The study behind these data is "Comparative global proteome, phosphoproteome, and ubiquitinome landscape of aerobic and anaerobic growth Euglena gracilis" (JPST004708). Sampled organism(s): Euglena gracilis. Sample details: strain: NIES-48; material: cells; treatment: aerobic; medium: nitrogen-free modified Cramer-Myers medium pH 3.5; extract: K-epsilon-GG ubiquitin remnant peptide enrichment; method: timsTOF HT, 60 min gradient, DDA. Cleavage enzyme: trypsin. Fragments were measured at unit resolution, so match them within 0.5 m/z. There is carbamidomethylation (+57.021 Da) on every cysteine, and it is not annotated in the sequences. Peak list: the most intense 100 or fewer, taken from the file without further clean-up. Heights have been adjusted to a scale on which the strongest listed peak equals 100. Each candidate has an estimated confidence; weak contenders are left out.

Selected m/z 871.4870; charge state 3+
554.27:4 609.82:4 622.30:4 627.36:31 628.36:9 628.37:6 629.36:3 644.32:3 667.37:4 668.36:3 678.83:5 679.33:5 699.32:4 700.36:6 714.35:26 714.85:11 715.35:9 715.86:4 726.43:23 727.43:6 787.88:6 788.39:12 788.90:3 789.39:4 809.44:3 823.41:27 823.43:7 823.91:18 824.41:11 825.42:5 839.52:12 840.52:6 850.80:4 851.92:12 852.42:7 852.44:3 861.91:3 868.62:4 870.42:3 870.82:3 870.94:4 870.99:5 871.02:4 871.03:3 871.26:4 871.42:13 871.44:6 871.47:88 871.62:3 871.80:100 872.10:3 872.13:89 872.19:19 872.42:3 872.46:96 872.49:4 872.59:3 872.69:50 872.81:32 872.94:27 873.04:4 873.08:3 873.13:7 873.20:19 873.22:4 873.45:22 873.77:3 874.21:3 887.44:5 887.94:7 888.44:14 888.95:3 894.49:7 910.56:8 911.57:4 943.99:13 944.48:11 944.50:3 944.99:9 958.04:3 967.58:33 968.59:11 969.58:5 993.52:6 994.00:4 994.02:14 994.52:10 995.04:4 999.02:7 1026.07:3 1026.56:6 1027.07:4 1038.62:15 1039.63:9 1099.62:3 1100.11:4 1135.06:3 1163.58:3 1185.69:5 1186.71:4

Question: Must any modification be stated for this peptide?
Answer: Yes. Present: oxidation on M11.

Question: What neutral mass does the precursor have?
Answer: A neutral mass of 2611.439 Da follows from (m/z − 1.00728) × 3.

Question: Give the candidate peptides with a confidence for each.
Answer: VSEVFHGRLAM[Oxidation]LAFAGALVPELLR
Reliability: near certain
Other possibilities: none close

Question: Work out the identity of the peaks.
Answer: 967.58 y9 | 627.36 y5 | 823.41 b15^2+ | 714.35 b13^2+ | 726.43 y6 | 1038.62 y10 | 994.02 b19^2+ | 943.99 b18^2+ | 788.39 b14^2+ | 839.52 y7 | 851.92 b16^2+ | 968.59 y9 isotope | 1039.63 y10 isotope | 628.36 y5 isotope | 910.56 y8 | 727.43 y6 isotope | 840.52 y7 isotope | 887.44 b17^2+ | 1185.69 y11 | 678.83 b12^2+ | 911.57 y8 isotope | 1186.71 y11 isotope | 699.32 b6 | 1099.62 y20^2+ | 1026.07 y19^2+

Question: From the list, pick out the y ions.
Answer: y5, y6, y7, y8, y9, y10, y11, y19 and y20.

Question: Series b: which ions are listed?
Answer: b6, b12, b13, b14, b15, b16, b17, b18 and b19.

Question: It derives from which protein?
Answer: Chloroplast light-harvesting complex I protein (Lhca9, A8HPE0), residues 13 to 36.

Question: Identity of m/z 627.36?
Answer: The ion y5 gives the peak at m/z 627.36; it corresponds to the last 5 residues (PELLR), charge 1+.